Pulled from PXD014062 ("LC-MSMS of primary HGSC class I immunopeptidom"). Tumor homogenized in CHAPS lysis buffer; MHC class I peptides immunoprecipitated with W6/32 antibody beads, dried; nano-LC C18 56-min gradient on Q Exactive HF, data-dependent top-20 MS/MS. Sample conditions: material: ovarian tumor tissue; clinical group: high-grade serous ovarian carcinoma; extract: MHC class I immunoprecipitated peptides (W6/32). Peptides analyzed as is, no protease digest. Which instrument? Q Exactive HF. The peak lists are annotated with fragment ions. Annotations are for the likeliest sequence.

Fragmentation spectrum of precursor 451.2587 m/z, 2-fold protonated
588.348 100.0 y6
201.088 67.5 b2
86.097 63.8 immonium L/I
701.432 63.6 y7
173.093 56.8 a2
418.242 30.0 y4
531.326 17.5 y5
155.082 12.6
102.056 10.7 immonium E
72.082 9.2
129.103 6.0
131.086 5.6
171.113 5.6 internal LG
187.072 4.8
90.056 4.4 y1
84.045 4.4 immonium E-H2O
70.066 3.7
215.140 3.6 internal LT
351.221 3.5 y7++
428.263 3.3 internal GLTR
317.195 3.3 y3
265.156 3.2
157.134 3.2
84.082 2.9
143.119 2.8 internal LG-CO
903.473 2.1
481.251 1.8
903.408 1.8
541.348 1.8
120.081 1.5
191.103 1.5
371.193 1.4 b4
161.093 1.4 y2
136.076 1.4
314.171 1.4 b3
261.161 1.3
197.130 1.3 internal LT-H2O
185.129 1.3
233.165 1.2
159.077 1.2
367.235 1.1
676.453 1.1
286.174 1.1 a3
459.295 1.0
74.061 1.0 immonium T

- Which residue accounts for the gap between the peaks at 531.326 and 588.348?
  The two peaks differ by 57.022; this matches glycine (G), residue mass 57.021.

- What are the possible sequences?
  {"AELGLTRAA": "99%"}

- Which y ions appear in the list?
  y1, y2, y3, y4, y5, y6 and y7.

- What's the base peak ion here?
  The ion at m/z 588.348 is y6, corresponding to the last 6 residues (GLTRAA), charge 1+.